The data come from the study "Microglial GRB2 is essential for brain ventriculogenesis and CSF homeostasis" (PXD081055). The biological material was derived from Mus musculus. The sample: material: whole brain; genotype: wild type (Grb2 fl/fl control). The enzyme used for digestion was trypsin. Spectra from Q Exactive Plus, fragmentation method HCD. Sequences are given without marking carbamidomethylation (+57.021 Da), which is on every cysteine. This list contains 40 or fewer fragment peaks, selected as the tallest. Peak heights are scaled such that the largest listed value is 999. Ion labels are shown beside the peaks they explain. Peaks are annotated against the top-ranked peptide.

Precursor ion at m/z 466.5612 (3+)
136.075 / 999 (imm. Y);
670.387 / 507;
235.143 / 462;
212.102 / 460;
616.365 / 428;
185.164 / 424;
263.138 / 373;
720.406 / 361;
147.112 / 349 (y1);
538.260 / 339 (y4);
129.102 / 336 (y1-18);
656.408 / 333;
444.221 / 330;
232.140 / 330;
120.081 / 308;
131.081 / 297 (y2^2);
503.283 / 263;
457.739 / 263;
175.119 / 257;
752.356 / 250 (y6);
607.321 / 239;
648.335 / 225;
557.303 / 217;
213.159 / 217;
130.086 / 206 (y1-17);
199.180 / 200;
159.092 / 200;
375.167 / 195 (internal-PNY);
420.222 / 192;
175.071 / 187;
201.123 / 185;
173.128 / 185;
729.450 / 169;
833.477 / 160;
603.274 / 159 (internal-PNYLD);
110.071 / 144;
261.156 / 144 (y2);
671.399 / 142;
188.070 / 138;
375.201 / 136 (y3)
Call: SAPNYLDVYNNK
Estimated confidence: high
Modifications: none; Elemental formula: C62H92N16O21; Monoisotopic mass: 1396.6623 Da; Intensity explained: 30%; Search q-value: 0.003; Precursor neutral mass: 1396.662 Da